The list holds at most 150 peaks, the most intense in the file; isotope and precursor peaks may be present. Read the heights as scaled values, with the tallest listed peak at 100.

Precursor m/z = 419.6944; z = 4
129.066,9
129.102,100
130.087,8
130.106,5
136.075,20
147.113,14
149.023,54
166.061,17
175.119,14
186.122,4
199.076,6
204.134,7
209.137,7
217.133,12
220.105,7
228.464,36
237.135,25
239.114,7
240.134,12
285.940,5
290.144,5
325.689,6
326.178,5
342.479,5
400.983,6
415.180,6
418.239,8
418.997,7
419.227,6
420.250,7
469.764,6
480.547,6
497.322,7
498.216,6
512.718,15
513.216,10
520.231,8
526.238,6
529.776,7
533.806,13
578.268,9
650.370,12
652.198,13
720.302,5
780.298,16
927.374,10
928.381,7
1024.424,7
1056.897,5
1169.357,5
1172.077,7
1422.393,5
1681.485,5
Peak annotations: y1 +K (147.113), y7 (780.298), y8 +F (927.374), y9 +P (1024.424), y9++ (512.718), y13+++ (480.547), y14+++ +H (526.238), b2 +VH (237.135), y1-H2O (129.102), y1-NH3 (130.087), a2 (209.137), y1-H2O isotope (130.106), y9++ isotope (513.216), y8 isotope (928.381)
Possible sequences:
1. VHTGEKPFSCPECNK | 90%
Mass error: -0.5 ppm | Measured neutral mass: 1674.748 Da | Order taken from the database: T3-K6, S9-N14

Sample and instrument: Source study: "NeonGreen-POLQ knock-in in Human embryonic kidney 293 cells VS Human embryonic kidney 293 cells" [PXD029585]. In terms of species, the sample is from Homo sapiens. Recorded for this sample: strain: HEK-293T; material: nuclear extract; extract: mNeonGreen-Trap immunoprecipitation. Peptides were produced with trypsin as the protease. Instrument: Orbitrap Exploris 480, HCD.